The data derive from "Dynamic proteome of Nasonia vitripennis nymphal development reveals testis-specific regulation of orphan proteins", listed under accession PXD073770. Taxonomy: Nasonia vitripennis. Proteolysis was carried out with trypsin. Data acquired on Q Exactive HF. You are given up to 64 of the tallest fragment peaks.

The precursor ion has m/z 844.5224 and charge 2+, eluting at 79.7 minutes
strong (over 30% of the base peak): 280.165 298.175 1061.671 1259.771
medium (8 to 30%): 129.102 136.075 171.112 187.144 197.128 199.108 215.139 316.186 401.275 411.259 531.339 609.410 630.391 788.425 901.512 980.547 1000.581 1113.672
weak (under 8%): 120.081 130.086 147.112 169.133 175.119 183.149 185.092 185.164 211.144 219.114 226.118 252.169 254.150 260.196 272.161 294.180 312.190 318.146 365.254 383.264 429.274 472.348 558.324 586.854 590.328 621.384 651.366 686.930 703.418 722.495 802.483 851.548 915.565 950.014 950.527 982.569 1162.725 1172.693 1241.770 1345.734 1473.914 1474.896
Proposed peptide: ITTLPTPIELHLVIK
ID confidence: 99%
Other possibilities: -
Elemental formula: C80H138N18O21
Calculated mass: 1687.0284 Da
Error: +1.1 ppm
Matched intensity: 69%
Bonds covered: 11 of 14
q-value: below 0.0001
Protein: Uncharacterized protein (A0A7M7Q3P4)
Location: 648-662
Organism: Nasonia vitripennis
Measured neutral mass: 1687.030 Da
Fragment matches:
| m/z | ion |
|---|---|
| 147.112 | y1 |
| 260.196 | y2 |
| 472.348 | y4 |
| 609.410 | y5 |
| 722.495 | y6 |
| 851.548 | y7 |
| 1061.671 | y9 |
| 531.339 | y9^2 |
| 1162.725 | y10 |
| 1259.771 | y11 |
| 630.391 | y11^2 |
| 686.930 | y12^2 |
| 1473.914 | y13 |
| 215.139 | b2 |
| 316.186 | b3 |
| 429.274 | b4 |
| 129.102 | y1-18 |
| 130.086 | y1-17 |
| 1241.770 | y11-18 |
| 621.384 | y11-18^2 |
| 197.128 | b2-18 |
| 298.175 | b3-18 |
| 411.259 | b4-18 |
| 187.144 | a2 |
| 401.275 | a4 |
| 171.112 | PT-28 internal |
| 183.149 | LP-28 internal |
| 199.108 | PT internal |
| 211.144 | LP internal |
| 294.180 | TLP-18 internal |
| 312.190 | TLP internal |
| 590.328 | PIELH internal |
| 651.366 | PTPIEL internal |
| 703.418 | PIELHL internal |